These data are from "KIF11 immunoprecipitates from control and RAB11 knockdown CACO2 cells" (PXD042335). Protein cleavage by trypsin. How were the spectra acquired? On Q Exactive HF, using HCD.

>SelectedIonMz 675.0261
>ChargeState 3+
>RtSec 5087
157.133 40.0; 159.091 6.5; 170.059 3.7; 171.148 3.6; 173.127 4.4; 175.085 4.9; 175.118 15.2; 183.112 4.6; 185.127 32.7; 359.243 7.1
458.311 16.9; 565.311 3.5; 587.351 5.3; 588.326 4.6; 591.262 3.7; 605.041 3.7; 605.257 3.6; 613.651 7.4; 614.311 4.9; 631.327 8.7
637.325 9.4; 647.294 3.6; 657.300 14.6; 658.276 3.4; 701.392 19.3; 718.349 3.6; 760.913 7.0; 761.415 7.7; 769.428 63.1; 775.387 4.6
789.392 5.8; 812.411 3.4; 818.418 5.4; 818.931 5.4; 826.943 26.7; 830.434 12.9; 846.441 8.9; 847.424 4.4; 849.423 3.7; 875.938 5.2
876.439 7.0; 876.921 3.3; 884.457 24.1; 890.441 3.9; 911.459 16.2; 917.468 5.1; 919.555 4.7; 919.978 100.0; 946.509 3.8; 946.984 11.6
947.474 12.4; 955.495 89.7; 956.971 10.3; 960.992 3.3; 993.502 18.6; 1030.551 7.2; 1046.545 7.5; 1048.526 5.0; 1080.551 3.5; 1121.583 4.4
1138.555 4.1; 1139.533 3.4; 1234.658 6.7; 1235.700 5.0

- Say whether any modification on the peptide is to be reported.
  None.

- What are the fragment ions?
  919.978  y15++
955.495  y16++
769.428  y12++
157.133  a2
185.127  b2
826.943  y13++
884.457  y14++
701.392  y6
993.502  y8
458.311  y4
911.459  y15-NH3++
175.118  y1
830.434  y7
946.984  y16-NH3++
761.415  y12-NH3++ iso1
613.651  y15+++
1030.551  b9
359.243  y3
760.913  y12-NH3++
876.439  y14-NH3++ iso1
1234.658  y10
789.392  b7
818.418  y13-NH3++
587.351  y5
875.938  y14-NH3++
1121.583  y9
812.411  y7-H2O

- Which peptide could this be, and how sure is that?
  LAADDFRLKYENEVALR 99%